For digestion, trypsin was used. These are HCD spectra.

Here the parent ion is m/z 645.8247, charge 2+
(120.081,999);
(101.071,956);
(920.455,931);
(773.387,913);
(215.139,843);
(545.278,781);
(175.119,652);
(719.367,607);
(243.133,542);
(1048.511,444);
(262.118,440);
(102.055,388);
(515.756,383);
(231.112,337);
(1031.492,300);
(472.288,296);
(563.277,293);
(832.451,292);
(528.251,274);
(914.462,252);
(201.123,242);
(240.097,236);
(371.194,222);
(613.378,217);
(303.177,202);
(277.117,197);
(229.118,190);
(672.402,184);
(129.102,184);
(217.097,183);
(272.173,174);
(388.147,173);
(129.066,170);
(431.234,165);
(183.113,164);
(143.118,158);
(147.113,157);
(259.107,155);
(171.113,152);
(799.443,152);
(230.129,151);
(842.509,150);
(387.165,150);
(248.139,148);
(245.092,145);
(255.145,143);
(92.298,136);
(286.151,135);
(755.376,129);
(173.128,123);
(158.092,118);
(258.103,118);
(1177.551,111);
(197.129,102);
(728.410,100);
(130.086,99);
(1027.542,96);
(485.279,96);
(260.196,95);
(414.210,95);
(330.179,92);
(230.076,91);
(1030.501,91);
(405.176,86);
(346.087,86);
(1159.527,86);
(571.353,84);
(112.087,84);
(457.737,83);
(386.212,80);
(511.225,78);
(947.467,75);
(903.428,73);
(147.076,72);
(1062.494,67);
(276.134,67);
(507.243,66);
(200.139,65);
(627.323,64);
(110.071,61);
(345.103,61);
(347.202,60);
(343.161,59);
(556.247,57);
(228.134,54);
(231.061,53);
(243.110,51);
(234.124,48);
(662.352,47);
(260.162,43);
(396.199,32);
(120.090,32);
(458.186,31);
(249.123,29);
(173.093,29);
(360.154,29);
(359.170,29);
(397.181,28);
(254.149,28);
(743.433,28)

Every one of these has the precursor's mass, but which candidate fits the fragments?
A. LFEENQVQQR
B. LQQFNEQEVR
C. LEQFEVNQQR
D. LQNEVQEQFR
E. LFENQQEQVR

C
The number of matched b and y ions is 6 for A, 2 for B, 10 for C, 2 for D and 5 for E.

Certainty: almost certain, 99%
Explained peaks:
- Imm-F, 120.081
- Imm-Q, 101.071
- y7, 920.455
- y6, 773.387
- a2, 215.139
- y4, 545.278
- y1, 175.119
- b2, 243.133
- y8, 1048.511
- Imm-E, 102.055
- y8-H2O^2, 515.756
- y8-NH3, 1031.492
- y4-NH3, 528.251
- internal-EV-CO, 201.123
- b3, 371.194
- y2, 303.177
- internal-FE, 277.117
- internal-EV, 229.118
- y3, 431.234
- internal-FE-H2O, 259.107
- internal-EQF-H2O, 387.165
- internal-QF-CO, 248.139
- y2-NH3, 286.151
- y6-H2O, 755.376
- y1-NH3, 158.092
- y9, 1177.551
- y3-NH3, 414.210
- y8-H2O, 1030.501
- internal-EQF, 405.176
- Imm-R-NH3, 112.087
- y7-NH3, 903.428
- internal-QF, 276.134
- y5-NH3, 627.323
- internal-EVN, 343.161
- internal-NQ, 243.110
- internal-FE-CO, 249.123
Likely also present: FNIDADKVNPR (2+), giving b2 262.118, y2 272.173, y3 386.212, y4 485.279, y5 613.378, y7 799.443, y8 914.462